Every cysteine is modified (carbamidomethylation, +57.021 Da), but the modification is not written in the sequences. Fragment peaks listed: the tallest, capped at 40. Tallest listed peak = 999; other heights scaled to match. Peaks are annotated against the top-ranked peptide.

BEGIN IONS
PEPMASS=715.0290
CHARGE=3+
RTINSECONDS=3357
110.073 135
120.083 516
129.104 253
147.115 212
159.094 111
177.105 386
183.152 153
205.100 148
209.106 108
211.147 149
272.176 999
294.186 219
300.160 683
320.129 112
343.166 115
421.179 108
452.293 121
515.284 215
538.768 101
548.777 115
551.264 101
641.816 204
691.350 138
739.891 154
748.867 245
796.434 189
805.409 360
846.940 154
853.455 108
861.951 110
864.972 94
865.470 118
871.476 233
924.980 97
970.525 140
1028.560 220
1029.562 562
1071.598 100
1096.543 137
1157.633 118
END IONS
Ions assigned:
853.455 y7
1096.543 y10
548.777 y10^2
641.816 y11^2
691.350 y12^2
748.867 y13^2
805.409 y14^2
861.951 y15^2
205.100 b2
320.129 b3
421.179 b4
177.105 a2
110.073 Imm-H
120.083 Imm-F
159.094 Imm-W
Putative peptide: GFDTLIDVWGADHHGYIAR (secure, 99%)
PTMs: none
Formula: C98H139N27O28
Precursor error: +17.2 ppm
Share of listed intensity explained: 34%
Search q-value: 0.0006
Protein match: Arginine--tRNA ligase (argS, A0A2X0RJB0)
Residues: 332-350
Species: Brochothrix thermosphacta

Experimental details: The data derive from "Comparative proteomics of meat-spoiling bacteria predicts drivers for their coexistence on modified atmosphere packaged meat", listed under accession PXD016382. Recorded for this sample: material: bacterial cells; medium: meat simulation medium; time: exponential growth phase. The proteins underwent trypsin digestion. Instrument: Q Exactive HF-X; fragmentation: HCD.